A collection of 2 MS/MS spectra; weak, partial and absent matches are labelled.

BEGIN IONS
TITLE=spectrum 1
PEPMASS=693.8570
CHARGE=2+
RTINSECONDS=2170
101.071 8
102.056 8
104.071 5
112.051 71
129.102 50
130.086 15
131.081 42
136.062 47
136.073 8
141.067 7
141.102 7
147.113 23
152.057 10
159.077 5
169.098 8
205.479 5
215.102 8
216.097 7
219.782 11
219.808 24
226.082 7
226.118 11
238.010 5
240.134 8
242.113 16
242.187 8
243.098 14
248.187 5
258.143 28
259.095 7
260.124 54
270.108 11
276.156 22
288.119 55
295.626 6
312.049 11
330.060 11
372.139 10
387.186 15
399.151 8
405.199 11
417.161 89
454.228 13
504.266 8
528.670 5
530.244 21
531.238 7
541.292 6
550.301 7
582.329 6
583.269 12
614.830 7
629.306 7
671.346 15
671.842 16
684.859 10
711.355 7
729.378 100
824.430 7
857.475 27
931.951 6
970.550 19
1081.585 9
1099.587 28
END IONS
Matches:
1) [+57.0215]-TEELKPQVEEK, moderate
Fragment annotation: y1 (147.113), y2 (276.156), y3 (405.199), y4 (504.266), y6 (729.378), y7 (857.475), y8 (970.550), y9 (1099.587), y9++ (550.301), y10++ (614.830), b1 (159.077), b2 (288.119), b3 (417.161), b4 (530.244), y1-H2O (129.102), y1-NH3 (130.086), y2-H2O (258.143), y3-H2O (387.186), y9-H2O (1081.585), y9-H2O++ (541.292), b2-H2O (270.108), b3-H2O (399.151), a1 (131.081), a2 (260.124), p-H2O++ (684.859), int(PQ) (226.118), int(LK) (242.187), int(EE) (259.095), int(PQVE) (454.228), int(PQVEE) (583.269), Imm-Q (101.071), Imm-E (102.056)

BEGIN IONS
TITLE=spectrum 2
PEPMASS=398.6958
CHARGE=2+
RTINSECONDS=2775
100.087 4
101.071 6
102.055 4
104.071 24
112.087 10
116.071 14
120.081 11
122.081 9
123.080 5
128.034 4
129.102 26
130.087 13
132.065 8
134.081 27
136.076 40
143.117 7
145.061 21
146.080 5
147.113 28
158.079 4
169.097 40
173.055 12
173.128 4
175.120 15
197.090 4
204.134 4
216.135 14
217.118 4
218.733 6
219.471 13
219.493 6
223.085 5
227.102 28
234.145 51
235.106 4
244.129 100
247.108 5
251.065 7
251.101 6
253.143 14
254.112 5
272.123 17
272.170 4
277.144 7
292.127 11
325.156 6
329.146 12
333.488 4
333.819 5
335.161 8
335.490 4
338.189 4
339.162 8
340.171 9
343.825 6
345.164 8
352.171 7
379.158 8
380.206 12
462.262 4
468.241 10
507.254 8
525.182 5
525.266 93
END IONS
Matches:
1) [+57.0215]-DVGAYSK, moderate
2) D[+57.0215]VGAYSK, very low
Fragment annotation, taking the likeliest candidate: y1 (147.113), y2 (234.145), y4 (468.241), y5 (525.266), b1 (173.055), b2 (272.123), b3 (329.146), y1-H2O (129.102), y1-NH3 (130.087), y2-H2O (216.135), y2-NH3 (217.118), y5-H2O (507.254), b2-H2O (254.112), a1 (145.061), a2 (244.129), int(AY) (235.106), int(YS) (251.101), int(GAY) (292.127), int(GAYS) (379.158), Imm-Y (136.076)

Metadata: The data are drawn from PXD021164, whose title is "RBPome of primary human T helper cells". Sample organism: Homo sapiens. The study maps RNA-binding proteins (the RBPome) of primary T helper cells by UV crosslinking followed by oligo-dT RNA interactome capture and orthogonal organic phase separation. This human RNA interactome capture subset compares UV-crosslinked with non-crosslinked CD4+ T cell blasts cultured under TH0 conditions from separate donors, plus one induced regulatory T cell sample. Sample details: material: CD4+ T helper cells (TH0 culture); treatment: UV crosslinking; extract: oligo-dT RNA interactome capture eluate, RNase treated. The peptides result from digestion with trypsin. Measured on Q Exactive HF (HCD).